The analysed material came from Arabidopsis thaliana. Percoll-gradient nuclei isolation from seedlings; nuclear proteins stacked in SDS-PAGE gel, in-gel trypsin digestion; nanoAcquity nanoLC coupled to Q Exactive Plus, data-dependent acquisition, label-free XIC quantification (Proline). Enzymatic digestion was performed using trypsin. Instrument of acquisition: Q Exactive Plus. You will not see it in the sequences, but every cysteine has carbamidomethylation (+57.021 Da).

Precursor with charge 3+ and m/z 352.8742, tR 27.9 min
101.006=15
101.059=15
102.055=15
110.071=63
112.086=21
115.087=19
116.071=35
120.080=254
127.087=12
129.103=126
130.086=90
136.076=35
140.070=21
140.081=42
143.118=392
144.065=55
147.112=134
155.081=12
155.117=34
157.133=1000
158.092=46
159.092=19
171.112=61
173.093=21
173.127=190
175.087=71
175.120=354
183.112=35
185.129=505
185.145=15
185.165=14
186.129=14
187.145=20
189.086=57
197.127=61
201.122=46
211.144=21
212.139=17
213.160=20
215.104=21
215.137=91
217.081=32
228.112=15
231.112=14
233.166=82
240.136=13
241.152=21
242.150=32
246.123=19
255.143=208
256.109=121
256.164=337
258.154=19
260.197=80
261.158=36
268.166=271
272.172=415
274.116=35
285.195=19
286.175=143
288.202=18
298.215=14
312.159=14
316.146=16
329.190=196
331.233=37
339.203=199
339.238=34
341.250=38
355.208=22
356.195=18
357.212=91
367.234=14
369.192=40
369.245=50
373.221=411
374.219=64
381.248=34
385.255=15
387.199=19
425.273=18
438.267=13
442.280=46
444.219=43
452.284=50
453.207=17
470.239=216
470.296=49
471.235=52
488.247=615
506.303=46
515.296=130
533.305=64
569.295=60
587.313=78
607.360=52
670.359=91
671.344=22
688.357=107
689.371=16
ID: AIALTVDTPR
Probability correct: 0.99
Modified residues: none
Theoretical neutral mass: 1055.5975 Da
Precursor error: +3.1 ppm
Intensity explained: 62%
Neutral mass: 1055.601 Da
Order taken from the database: A1-I2
Marked peaks: [(175.120, "y1"), (272.172, "y2"), (373.221, "y3"), (488.247, "y4"), (587.313, "y5"), (688.357, "y6"), (185.129, "b2"), (256.164, "b3"), (369.245, "b4"), (470.296, "b5"), (158.092, "y1-NH3"), (255.143, "y2-NH3"), (355.208, "y3-H2O"), (356.195, "y3-NH3"), (470.239, "y4-H2O"), (569.295, "y5-H2O"), (670.359, "y6-H2O"), (671.344, "y6-NH3"), (452.284, "b5-H2O"), (157.133, "a2"), (173.127, "internal-TV-CO"), (183.112, "internal-TV-H2O"), (187.145, "internal-LT-CO"), (189.086, "internal-DT-CO"), (197.127, "internal-LT-H2O"), (201.122, "internal-TV"), (215.104, "internal-VD"), (215.137, "internal-LT"), (217.081, "internal-DT"), (268.166, "internal-ALT-H2O"), (286.175, "internal-ALT"), (112.086, "Imm-R-NH3")]